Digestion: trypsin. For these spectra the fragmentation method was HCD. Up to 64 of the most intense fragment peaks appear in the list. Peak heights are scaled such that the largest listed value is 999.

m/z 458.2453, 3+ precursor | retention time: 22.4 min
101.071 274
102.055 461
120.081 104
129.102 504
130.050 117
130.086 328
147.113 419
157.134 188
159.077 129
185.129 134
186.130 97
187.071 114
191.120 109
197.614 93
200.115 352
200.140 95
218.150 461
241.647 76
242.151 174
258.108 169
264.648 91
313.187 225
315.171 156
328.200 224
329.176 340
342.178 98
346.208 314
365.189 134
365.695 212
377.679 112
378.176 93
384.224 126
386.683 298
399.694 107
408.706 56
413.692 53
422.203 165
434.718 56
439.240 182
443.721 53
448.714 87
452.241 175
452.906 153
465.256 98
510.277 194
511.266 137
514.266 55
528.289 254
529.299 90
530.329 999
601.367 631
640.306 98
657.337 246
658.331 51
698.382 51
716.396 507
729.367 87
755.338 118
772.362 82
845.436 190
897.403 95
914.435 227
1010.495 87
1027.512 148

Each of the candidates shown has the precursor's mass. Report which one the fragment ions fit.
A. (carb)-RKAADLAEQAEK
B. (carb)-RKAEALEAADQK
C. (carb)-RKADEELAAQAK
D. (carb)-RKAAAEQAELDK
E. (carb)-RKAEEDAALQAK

E. Matched ions (b and y): 3 for A, 5 for B, 9 for C, 2 for D and 17 for E.

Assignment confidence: very high, 99%
Peak identities:
530.329: y5
601.367: y6
716.396: y7
129.102: y1-H2O
102.055: E immonium
218.150: y2
147.113: y1
200.115: b1
130.086: y1-NH3
346.208: y3
386.683: b6(2+)
101.071: Q immonium
528.289: b4
657.337: b5
914.435: b8
313.187: int(ALQ)
328.200: y3-H2O
510.277: b4-H2O
845.436: y8
157.134: int(AL-CO)
452.241: parent-H2O(3+)
242.151: int(LQ)
258.108: int(DAA)
422.203: b7(2+)
1027.512: b9
511.266: b4-NH3
185.129: int(AL)
159.077: int(DA-CO)
384.224: int(AALQ)
755.338: b6-NH3
187.071: int(DA)
377.679: b6-H2O(2+)
191.120: b3-H2O(2+)
640.306: b5-NH3
200.140: y2-H2O
897.403: b8-NH3
264.648: b4(2+)
1010.495: b9-NH3
448.714: b8-H2O(2+)
772.362: b6
514.266: b9(2+)
413.692: b7-NH3(2+)
698.382: y7-H2O